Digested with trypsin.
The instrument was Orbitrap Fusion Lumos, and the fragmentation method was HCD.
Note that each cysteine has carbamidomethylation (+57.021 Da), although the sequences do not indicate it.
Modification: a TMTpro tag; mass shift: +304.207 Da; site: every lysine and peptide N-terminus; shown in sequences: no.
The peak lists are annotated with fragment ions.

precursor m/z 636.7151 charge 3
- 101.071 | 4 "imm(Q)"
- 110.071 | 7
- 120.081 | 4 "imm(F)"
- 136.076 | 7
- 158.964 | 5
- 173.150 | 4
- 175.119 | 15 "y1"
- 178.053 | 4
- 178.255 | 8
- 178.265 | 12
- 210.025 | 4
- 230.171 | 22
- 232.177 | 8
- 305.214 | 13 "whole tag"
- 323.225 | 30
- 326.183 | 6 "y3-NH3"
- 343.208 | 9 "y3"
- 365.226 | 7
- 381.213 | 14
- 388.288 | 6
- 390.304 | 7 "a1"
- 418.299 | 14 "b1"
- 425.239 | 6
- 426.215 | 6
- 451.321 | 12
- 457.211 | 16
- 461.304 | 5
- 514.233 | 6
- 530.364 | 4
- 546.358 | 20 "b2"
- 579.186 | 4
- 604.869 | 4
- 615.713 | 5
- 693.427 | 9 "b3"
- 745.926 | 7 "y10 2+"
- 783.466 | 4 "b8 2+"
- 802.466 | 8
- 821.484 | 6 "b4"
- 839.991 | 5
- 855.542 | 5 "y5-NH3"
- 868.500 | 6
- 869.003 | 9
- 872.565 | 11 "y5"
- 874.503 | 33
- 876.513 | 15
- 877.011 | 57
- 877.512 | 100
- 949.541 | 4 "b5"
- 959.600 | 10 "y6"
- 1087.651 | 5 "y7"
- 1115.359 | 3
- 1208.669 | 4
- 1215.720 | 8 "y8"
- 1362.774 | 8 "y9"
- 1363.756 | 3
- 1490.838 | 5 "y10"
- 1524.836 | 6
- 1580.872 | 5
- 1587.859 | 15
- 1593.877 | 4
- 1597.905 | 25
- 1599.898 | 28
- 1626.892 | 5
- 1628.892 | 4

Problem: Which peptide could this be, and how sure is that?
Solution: {"LQFQQSPKPAR": "high"}

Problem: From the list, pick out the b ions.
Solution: b1, b2, b3, b4, b5 and b8.

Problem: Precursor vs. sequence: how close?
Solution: Referenced to the computed m/z of 636.7152, the error is -0.2 ppm.